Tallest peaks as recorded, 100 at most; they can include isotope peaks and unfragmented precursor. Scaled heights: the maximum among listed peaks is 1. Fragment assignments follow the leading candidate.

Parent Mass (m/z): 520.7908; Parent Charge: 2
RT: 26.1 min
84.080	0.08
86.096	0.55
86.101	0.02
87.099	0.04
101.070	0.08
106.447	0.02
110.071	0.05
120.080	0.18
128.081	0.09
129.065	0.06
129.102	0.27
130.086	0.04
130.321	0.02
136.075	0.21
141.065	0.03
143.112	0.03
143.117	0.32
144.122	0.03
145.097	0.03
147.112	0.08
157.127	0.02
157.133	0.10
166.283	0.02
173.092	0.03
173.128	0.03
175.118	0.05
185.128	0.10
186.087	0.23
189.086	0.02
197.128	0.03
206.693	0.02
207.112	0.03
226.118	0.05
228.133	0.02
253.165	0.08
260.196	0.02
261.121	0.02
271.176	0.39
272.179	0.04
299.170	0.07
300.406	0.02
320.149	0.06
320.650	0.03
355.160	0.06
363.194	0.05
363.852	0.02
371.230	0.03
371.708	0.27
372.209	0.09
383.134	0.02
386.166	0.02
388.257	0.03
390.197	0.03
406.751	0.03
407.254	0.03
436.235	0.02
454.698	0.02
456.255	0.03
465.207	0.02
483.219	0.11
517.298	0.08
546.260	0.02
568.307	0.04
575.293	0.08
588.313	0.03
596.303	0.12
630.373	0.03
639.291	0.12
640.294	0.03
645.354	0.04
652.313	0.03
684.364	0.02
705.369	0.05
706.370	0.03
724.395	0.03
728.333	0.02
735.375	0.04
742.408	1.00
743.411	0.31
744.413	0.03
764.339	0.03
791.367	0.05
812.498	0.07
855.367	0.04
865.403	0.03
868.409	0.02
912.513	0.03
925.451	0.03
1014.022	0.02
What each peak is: 84.08 is immonium K-NH3, 86.10 is immonium L/I, 87.10 is immonium L/I isotope, 101.07 is a2, 129.07 is b2, 129.10 is y1-H2O, 130.09 is y1-NH3, 147.11 is y1, 186.09 is b3, 226.12 is internal-PQ, 260.20 is y2, 271.18 is a4, 272.18 is a4 isotope, 299.17 is b4, 355.16 is internal-PQE, 363.19 is y6-NH3++, 371.23 is y3-NH3, 371.71 is y6++, 372.21 is y6++ isotope, 386.17 is internal-QEQ, 388.26 is y3, 483.22 is internal-PQEQ, 517.30 is y4, 596.30 is internal-PQEQL, 645.35 is y5, 724.40 is y6-H2O, 742.41 is y6, 743.41 is y6 isotope, 744.41 is y6 2nd isotope, 912.51 is y8
Proposed sequence: GAGIPQEQLK
Assignment confidence: 0.99
Close rivals: -
PTMs: none; Chemical formula: C45H77N13O15; Share of listed intensity explained: 61%; Cleavages seen: 8 of 9

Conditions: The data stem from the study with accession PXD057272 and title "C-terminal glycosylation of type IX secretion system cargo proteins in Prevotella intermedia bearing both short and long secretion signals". Species: Prevotella intermedia ATCC 25611 = DSM 20706. Recorded for this sample: strain: ATCC 25611; medium: brain-heart infusion and tryptic soy broth with hemin, vitamin K and cysteine; time: 24 h growth. Digest: trypsin. MS instrument: Orbitrap Fusion Lumos.